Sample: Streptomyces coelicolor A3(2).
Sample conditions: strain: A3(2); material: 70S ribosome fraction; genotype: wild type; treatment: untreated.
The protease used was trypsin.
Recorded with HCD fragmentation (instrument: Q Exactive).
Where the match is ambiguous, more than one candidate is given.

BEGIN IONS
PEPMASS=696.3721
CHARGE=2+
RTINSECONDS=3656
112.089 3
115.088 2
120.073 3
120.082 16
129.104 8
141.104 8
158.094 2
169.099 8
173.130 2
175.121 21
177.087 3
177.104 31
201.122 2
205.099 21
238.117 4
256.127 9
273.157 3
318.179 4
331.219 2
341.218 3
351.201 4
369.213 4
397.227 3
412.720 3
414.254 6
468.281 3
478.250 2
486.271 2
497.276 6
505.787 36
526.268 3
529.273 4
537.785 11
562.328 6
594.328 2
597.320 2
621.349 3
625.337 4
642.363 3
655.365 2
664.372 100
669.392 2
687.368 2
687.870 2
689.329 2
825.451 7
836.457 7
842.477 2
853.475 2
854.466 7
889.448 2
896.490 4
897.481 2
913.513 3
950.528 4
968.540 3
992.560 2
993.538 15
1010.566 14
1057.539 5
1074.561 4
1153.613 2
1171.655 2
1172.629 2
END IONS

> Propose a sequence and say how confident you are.
1. GFLPASLVEM[Oxidation]RR	99%

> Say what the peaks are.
{"120.08": "imm. F", "158.09": "y1-NH3", "175.12": "y1", "177.10": "a2", "205.10": "b2", "238.12": "internal-PAS-H2O", "256.13": "internal-PAS", "318.18": "b3", "331.22": "y2", "369.21": "internal-LPAS", "397.23": "b4-H2O", "414.25": "y3-CH4SO", "468.28": "internal-PASLV", "478.25": "y3", "486.27": "b5", "505.79": "y9-CH4SO++", "529.27": "y9-NH3++", "537.79": "y9++", "562.33": "y10-CH4SO++", "594.33": "y10++", "597.32": "internal-PASLVE", "642.36": "y5-CH4SO", "664.37": "precursor-CH4SO++", "687.37": "precursor-H2O++", "687.87": "precursor-NH3++", "689.33": "y5-NH3", "842.48": "y7-CH4SO", "889.45": "y7-NH3", "896.49": "b9-H2O", "913.51": "y8-CH4SO", "1010.57": "y9-CH4SO", "1057.54": "y9-NH3", "1074.56": "y9"}

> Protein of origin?
Small ribosomal subunit protein bS1 (rpsA, Q9S2K5), residues 149 to 160.